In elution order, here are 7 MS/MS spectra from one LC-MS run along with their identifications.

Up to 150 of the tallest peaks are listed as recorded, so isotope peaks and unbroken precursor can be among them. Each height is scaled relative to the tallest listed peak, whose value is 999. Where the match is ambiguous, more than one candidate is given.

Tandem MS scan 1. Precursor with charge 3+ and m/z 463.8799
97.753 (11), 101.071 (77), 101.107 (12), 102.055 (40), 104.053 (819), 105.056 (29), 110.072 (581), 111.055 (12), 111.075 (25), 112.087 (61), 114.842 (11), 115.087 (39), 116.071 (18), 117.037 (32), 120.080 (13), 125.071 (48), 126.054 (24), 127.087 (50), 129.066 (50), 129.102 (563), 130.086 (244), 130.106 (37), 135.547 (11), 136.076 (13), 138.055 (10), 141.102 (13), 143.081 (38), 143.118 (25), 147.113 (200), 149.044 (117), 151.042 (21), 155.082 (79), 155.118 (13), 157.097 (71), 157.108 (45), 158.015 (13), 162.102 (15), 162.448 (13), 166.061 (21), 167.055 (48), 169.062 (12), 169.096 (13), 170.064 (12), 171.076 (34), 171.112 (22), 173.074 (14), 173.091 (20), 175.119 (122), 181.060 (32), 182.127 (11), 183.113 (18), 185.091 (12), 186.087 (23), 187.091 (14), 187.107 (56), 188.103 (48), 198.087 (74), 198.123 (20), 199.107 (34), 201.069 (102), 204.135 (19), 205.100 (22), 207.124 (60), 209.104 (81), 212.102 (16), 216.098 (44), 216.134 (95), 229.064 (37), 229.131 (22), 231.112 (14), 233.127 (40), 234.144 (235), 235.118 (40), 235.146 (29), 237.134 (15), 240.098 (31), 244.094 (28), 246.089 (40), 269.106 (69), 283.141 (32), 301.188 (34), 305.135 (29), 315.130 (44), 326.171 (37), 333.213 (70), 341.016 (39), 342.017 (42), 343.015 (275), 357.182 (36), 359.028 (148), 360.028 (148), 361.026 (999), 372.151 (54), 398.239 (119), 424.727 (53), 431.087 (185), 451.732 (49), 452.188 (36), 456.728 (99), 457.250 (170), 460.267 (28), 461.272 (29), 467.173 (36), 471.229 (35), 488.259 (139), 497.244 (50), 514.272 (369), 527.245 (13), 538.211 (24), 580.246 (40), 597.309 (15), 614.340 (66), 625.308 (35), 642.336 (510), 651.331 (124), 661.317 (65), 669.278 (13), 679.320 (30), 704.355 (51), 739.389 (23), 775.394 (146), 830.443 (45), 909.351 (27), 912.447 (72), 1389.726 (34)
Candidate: MNTMHANEQVSK (confidence 0.99)
Modified residues: none; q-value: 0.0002
Peak identities: 101.071: immonium Q | 101.107: immonium K | 102.055: immonium E | 104.053: immonium M | 105.056: immonium M iso1 | 110.072: immonium H | 111.075: immonium H iso1 | 129.102: y_1-H2O+ | 130.086: y_1-NH3+ | 130.106: y_1-H2O+ iso1 | 147.113: y_1+ | 216.134: y_2-H2O+ | 229.064: b_2-NH3+ | 234.144: y_2+ | 235.146: y_2+ iso1 | 246.089: b_2+ | 315.130: int(ANE) | 333.213: y_3+ | 372.151: int(NEQ) | 452.188: int(HANE) | 456.728: y_8++ | 461.272: y_4+ | 704.355: y_6+ | 775.394: y_7+ | 912.447: y_8+

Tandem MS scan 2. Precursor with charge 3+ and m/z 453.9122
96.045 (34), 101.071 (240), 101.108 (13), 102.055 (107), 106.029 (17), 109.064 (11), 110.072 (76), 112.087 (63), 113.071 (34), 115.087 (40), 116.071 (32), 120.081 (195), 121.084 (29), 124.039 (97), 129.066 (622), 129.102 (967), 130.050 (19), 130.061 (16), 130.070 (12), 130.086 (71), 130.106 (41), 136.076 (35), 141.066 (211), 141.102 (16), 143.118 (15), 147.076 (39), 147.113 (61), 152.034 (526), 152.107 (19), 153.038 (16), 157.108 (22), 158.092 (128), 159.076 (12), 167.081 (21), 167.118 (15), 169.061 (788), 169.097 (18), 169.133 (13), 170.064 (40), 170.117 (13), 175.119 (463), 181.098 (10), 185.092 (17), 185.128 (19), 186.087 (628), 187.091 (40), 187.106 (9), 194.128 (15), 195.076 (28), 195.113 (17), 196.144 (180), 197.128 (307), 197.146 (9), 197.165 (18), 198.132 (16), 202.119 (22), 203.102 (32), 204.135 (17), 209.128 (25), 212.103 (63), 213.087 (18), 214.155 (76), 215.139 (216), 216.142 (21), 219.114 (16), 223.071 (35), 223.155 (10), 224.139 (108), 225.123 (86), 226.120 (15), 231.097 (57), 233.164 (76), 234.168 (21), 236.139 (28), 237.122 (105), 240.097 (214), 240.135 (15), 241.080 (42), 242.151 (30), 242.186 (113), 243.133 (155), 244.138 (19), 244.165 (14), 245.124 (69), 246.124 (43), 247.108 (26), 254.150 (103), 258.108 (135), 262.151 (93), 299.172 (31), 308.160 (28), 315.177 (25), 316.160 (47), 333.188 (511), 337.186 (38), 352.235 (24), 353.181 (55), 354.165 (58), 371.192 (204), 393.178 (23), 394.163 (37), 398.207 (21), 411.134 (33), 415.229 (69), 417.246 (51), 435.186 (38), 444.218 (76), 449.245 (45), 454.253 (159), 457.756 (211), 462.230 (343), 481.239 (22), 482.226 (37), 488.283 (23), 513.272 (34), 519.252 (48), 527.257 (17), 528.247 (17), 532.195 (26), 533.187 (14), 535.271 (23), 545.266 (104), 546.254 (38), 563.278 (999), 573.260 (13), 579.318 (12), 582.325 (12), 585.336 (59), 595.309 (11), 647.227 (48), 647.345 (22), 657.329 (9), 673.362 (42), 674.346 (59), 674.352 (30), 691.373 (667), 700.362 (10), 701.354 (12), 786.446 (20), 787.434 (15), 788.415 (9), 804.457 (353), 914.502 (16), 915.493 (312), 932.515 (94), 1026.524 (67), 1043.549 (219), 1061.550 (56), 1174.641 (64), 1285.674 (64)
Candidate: GQLEQLKTEASR (confidence 0.99)
Modified residues: none; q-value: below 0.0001
Peak identities: 101.071: immonium Q | 101.108: immonium K | 102.055: immonium E | 112.087: immonium R-NH3 | 141.066: int(AS-H2O) | 157.108: y_1-H2O+ | 158.092: a_2+ | 159.076: int(AS) | 169.061: b_2-NH3+ | 170.064: b_2-NH3+ iso1 | 175.119: y_1+ | 186.087: b_2+ | 187.091: b_2+ iso1 | 203.102: int(TE-CO) | 213.087: int(TE-H2O) | 214.155: int(QL-CO) | 215.139: int(LE-CO) | 216.142: int(LE-CO) iso1 | 225.123: int(LE-H2O) | 231.097: int(TE) | 240.097: int(EQ-H2O) | 242.151: int(QL) | 242.186: int(LK) | 243.133: int(LE) | 244.138: y_2-H2O+ | 245.124: y_2-NH3+ | 258.108: int(EQ) | 262.151: y_2+ | 299.172: b_3+ | 315.177: y_3-H2O+ | 316.160: y_3-NH3+ | 333.188: y_3+ | 337.186: y_6-H2O++ | 353.181: int(QLE-H2O) | 371.192: int(QLE) | 444.218: y_4-H2O+ | 457.756: y_8-H2O++ | 462.230: y_4+ | 545.266: y_5-H2O+ | 546.254: y_5-NH3+ | 563.278: y_5+ | 673.362: y_6-H2O+ | 674.346: y_6-NH3+ | 691.373: y_6+ | 786.446: y_7-H2O+ | 787.434: y_7-NH3+ | 804.457: y_7+ | 914.502: y_8-H2O+ | 915.493: y_8-NH3+ | 932.515: y_8+ | 1043.549: y_9-H2O+ | 1061.550: y_9+ | 1174.641: y_10+ | 1285.674: y_11-NH3+

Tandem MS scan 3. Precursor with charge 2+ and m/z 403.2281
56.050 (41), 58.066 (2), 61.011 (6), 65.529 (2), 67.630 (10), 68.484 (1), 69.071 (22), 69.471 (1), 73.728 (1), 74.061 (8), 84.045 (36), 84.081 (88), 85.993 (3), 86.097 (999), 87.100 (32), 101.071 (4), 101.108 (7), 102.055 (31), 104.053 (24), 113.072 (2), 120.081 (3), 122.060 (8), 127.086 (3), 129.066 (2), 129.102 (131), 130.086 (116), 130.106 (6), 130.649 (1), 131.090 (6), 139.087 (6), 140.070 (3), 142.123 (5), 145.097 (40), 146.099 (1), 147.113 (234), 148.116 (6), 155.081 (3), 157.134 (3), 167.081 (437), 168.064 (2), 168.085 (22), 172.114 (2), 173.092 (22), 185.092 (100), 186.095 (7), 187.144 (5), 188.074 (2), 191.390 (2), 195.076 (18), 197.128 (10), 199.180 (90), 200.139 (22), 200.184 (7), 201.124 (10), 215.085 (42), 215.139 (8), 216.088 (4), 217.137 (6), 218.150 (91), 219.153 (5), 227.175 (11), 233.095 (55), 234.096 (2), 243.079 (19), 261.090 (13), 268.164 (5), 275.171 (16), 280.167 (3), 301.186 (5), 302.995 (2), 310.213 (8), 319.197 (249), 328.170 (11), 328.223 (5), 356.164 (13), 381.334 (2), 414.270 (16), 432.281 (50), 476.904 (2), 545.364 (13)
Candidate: EMLITAK (confidence 0.99)
Modified residues: none; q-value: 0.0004
Peak identities: 74.061: immonium T | 84.045: immonium E-H2O | 84.081: immonium K-NH3 | 86.097: immonium L/I | 87.100: immonium L/I iso1 | 101.108: immonium K | 102.055: a_1+ | 104.053: immonium M | 129.102: y_1-H2O+ | 130.086: y_1-NH3+ | 130.106: y_1-H2O+ iso1 | 131.090: y_1-NH3+ iso1 | 145.097: int(TA-CO) | 146.099: int(TA-CO) iso1 | 147.113: y_1+ | 148.116: y_1+ iso1 | 155.081: int(TA-H2O) | 173.092: int(TA) | 187.144: int(IT-CO) | 197.128: int(IT-H2O) | 199.180: int(LI-CO) | 200.139: y_2-H2O+ | 200.184: int(LI-CO) iso1 | 201.124: y_2-NH3+ | 215.139: int(IT) | 218.150: y_2+ | 219.153: y_2+ iso1 | 227.175: int(LI) | 233.095: a_2+ | 234.096: a_2+ iso1 | 243.079: b_2-H2O+ | 261.090: b_2+ | 301.186: y_3-H2O+ | 310.213: int(LIT-H2O) | 319.197: y_3+ | 328.223: int(LIT) | 356.164: b_3-H2O+ | 414.270: y_4-H2O+ | 432.281: y_4+ | 545.364: y_5+

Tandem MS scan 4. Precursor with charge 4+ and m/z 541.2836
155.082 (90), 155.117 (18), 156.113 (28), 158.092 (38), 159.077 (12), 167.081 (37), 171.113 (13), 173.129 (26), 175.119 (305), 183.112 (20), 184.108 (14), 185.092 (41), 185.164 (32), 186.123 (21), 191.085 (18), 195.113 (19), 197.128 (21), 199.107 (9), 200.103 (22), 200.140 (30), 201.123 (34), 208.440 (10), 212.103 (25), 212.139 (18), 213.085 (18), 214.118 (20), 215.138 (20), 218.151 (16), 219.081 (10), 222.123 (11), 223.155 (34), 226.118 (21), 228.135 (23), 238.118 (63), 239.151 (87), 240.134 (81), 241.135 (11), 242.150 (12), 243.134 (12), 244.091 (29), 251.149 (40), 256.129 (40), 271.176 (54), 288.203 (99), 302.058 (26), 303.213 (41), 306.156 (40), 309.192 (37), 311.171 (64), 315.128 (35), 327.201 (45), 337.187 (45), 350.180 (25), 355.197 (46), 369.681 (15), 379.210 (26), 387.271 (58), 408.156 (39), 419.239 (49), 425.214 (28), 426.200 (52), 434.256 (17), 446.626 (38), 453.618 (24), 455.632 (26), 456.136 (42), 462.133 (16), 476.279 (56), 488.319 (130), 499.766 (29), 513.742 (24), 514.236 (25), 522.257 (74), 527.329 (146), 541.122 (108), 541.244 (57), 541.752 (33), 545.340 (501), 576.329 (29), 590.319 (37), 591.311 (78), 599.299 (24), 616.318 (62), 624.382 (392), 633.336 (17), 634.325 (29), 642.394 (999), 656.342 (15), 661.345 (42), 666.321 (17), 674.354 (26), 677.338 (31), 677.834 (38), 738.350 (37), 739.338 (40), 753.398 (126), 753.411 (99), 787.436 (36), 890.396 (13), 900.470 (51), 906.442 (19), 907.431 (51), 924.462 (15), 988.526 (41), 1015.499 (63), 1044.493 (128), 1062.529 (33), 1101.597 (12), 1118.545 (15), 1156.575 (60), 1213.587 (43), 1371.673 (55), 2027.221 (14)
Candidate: QKADQANPAHIGASMPGTVIR (confidence 0.90)
Modified residues: none; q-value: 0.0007
Peak identities: 155.082: int(PG) | 158.092: y_1-NH3+ | 159.077: int(AS) | 171.113: int(IG) | 173.129: int(TV-CO) | 175.119: y_1+ | 183.112: int(TV-H2O) | 184.108: int(NP-CO) | 191.085: int(SM-CO) | 200.103: int(QA) | 200.140: int(KA) | 201.123: int(TV) | 212.103: int(NP) | 219.081: int(SM) | 223.155: int(HI-CO) | 238.118: int(PGT-H2O) | 239.151: b_2-H2O+ | 240.134: b_2-NH3+ | 242.150: int(IGA) | 244.091: int(DQ) | 251.149: int(HI) | 256.129: int(PGT) | 271.176: y_2-NH3+ | 288.203: y_2+ | 306.156: int(PAH) | 311.171: b_3-NH3+ | 315.128: int(ADQ) | 355.197: int(PGTV) | 369.681: b_7-H2O++ | 379.210: int(AHIG) | 387.271: y_3+ | 419.239: int(PAHI) | 425.214: b_4-H2O+ | 426.200: b_4-NH3+ | 488.319: y_4+ | 522.257: b_10-H2O++ | 527.329: y_5-H2O+ | 545.340: y_5+ | 616.318: b_12++ | 624.382: y_6-H2O+ | 642.394: y_6+ | 738.350: b_7-H2O+ | 739.338: b_7-NH3+ | 906.442: b_9-H2O+ | 907.431: b_9-NH3+ | 924.462: b_9+ | 988.526: y_10+ | 1044.493: b_10-NH3+ | 1371.673: b_14-H2O+

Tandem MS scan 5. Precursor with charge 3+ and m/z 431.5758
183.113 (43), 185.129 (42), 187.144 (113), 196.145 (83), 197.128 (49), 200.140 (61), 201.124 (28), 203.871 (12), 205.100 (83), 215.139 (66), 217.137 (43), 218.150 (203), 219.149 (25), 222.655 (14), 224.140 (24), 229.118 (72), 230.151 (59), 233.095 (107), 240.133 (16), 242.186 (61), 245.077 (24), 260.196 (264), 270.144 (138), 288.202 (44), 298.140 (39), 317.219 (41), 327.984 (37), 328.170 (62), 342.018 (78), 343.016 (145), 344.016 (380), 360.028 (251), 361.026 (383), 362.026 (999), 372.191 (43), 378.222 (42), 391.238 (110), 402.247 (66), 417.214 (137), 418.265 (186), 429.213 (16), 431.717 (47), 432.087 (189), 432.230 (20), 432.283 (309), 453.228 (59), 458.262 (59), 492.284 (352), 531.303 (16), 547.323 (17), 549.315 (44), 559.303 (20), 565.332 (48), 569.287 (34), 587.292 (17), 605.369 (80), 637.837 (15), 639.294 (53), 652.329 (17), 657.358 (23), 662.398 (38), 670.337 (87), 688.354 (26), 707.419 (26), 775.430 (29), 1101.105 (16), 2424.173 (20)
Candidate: TKLDETLTMLK (confidence 0.99)
Modified residues: none; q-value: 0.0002
Peak identities: 230.151: b_2+ | 242.186: y_2-H2O+ | 260.196: y_2+ | 391.238: y_3+ | 458.262: b_4+ | 492.284: y_4+ | 569.287: b_5-H2O+ | 605.369: y_5+ | 670.337: b_6-H2O+ | 688.354: b_6+

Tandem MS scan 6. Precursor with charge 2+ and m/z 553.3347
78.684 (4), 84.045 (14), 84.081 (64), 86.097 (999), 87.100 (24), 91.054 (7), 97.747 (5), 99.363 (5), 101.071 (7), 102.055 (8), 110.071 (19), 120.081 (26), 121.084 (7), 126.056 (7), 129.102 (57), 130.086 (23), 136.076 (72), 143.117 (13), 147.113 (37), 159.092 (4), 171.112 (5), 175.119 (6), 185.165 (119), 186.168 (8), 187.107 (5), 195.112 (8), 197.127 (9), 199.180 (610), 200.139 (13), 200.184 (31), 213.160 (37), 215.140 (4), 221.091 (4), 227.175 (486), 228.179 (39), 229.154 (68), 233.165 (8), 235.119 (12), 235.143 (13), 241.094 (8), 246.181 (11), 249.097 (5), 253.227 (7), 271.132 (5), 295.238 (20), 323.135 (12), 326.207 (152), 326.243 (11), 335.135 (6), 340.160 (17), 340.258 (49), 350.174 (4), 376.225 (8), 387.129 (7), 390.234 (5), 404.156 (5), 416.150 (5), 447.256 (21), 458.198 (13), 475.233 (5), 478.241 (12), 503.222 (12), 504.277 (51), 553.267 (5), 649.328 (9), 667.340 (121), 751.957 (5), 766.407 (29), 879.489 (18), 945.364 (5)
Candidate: ILLVYGGGSVK (confidence 0.99)
Modified residues: none; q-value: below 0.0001
Peak identities: 84.081: immonium K-NH3 | 86.097: immonium L/I | 87.100: immonium L/I iso1 | 129.102: y_1-H2O+ | 130.086: y_1-NH3+ | 136.076: immonium Y | 147.113: y_1+ | 185.165: int(LV-CO) | 186.168: int(LV-CO) iso1 | 187.107: int(SV) | 199.180: a_2+ | 200.184: a_2+ iso1 | 213.160: int(LV) | 221.091: int(YG) | 227.175: b_2+ | 228.179: b_2+ iso1 | 229.154: y_2-NH3+ | 246.181: y_2+ | 326.243: int(LLV) | 335.135: int(YGGG) | 340.258: b_3+ | 376.225: int(LVY) | 390.234: y_4+ | 447.256: y_5+ | 504.277: y_6+ | 649.328: y_7-H2O+ | 667.340: y_7+ | 766.407: y_8+ | 879.489: y_9+

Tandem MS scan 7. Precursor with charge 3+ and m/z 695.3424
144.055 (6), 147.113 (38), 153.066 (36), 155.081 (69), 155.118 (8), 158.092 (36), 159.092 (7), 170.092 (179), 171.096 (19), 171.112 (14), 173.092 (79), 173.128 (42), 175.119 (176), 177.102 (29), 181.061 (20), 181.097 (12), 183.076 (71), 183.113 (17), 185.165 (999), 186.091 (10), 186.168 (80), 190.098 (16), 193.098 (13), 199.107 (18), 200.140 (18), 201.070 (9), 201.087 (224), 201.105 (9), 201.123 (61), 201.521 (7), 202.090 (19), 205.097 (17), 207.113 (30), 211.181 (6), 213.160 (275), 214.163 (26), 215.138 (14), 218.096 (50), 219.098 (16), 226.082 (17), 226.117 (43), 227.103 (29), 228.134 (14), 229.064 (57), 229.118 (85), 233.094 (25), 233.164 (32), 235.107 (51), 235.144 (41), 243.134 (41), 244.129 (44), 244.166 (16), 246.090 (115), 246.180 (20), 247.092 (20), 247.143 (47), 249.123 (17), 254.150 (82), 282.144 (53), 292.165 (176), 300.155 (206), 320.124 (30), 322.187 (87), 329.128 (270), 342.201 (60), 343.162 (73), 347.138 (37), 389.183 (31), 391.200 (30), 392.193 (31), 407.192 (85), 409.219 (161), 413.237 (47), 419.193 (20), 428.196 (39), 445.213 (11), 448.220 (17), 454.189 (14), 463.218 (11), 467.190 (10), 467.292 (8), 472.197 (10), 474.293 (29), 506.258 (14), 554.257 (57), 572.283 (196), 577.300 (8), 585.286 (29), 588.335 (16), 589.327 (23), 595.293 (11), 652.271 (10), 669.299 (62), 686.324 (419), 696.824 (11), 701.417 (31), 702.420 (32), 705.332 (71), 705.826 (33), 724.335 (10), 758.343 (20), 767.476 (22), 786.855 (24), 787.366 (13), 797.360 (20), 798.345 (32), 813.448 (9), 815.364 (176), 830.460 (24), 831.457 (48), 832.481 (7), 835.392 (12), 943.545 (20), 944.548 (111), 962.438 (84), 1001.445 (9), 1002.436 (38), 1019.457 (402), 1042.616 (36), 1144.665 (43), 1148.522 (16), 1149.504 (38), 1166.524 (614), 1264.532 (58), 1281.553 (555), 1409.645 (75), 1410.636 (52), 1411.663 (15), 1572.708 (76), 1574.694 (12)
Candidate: LVEAVYKDFGFENYSFR (confidence 0.99)
Modified residues: none; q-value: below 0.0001
Peak identities: 158.092: y_1-NH3+ | 171.112: int(AV) | 173.092: int(EA-CO) | 175.119: y_1+ | 177.102: int(FG-CO) | 183.076: int(EA-H2O) | 185.165: a_2+ | 186.168: a_2+ iso1 | 201.087: int(EA) | 201.123: int(VE-CO) | 205.097: int(FG) | 207.113: int(SF-CO) | 213.160: b_2+ | 214.163: b_2+ iso1 | 229.118: int(VE) | 235.107: int(SF) | 244.129: int(KD) | 282.144: int(VEA-H2O) | 292.165: int(YK) | 300.155: int(VEA) | 320.124: int(DFG) | 322.187: y_2+ | 342.201: b_3+ | 391.200: int(KDF) | 392.193: y_3-NH3+ | 407.192: int(YKD) | 409.219: y_3+ | 413.237: b_4+ | 448.220: int(KDFG) | 463.218: int(EAVY) | 467.190: int(DFGF) | 506.258: int(VYKD) | 554.257: int(YKDF) | 572.283: y_4+ | 669.299: y_5-NH3+ | 686.324: y_5+ | 705.332: y_11++ | 786.855: y_12++ | 797.360: y_6-H2O+ | 798.345: y_6-NH3+ | 815.364: y_6+ | 962.438: y_7+ | 1001.445: y_8-H2O+ | 1002.436: y_8-NH3+ | 1019.457: y_8+ | 1148.522: y_9-H2O+ | 1149.504: y_9-NH3+ | 1166.524: y_9+ | 1264.532: y_10-NH3+ | 1281.553: y_10+ | 1409.645: y_11+ | 1572.708: y_12+

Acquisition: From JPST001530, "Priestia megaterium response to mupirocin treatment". The sample material stems from Priestia megaterium NBRC 15308 = ATCC 14581. Sample details: strain: NBRC 15308 (ATCC 14581). Protein cleavage by trypsin. The mass spectrometer used for acquisition was Q Exactive.